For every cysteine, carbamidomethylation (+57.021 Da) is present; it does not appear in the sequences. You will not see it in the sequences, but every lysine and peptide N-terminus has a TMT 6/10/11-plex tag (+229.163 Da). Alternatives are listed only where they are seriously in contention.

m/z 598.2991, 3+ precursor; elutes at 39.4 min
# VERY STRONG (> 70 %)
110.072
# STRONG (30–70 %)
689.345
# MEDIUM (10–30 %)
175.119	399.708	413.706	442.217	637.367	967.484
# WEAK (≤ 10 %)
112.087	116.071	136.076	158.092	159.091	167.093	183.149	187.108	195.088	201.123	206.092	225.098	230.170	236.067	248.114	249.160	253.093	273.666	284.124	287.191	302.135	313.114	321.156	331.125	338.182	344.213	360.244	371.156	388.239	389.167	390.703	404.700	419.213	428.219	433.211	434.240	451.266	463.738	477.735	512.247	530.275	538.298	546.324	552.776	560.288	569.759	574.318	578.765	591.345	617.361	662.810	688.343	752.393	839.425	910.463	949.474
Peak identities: {"175.12": "y(1)", "338.18": "y(2)", "451.27": "y(3)", "538.30": "y(4)", "637.37": "y(5)", "752.39": "y(6)", "839.43": "y(7)", "910.46": "y(8)", "967.48": "y(9)", "552.78": "y(10)^2", "287.19": "b(1)", "388.24": "b(2)", "574.32": "b(3)", "689.35": "b(4)", "413.71": "b(5)^2", "442.22": "b(6)^2", "477.74": "b(7)^2", "578.77": "b(9)^2", "158.09": "y(1)-17", "321.16": "y(2)-17", "434.24": "y(3)-17", "949.47": "y(9)-18", "404.70": "b(5)-18^2", "433.21": "b(6)-18^2", "512.25": "b(8)-18^2", "569.76": "b(9)-18^2", "662.81": "b(11)-18^2", "360.24": "a(2)", "546.32": "a(3)", "167.09": "int(HG-28)", "187.11": "int(VS)", "195.09": "int(HG)", "201.12": "int(SL)", "225.10": "int(DH-28)", "253.09": "int(DH)", "284.12": "int(SDV-18)", "302.14": "int(SDV)", "331.13": "int(GASD)", "389.17": "int(SDVS)", "110.07": "H immonium", "112.09": "R-17 immonium", "136.08": "Y immonium", "159.09": "W immonium", "230.17": "cleaved tag"}
Proposed peptides:
- GTWDHGASDVSLYR | 99%
Modified residues: only the fixed ones; Monoisotopic mass: 1791.8743 Da; Precursor mass error: +0.7 ppm; Intensity explained: 86%; Protein's organism: Homo sapiens; Stretches of unproven order: none

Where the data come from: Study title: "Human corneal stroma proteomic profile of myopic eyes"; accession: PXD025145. Organism: Homo sapiens. Sample details: run type: fraction series; material: corneal stroma tissue (surgical lenticule); clinical group: myopia; tmt channels: low myopia (3 pools) and high myopia (3 pools); fraction: fraction 5. Enzyme used for proteolysis: trypsin. MS instrument: Q Exactive | fragmentation: HCD.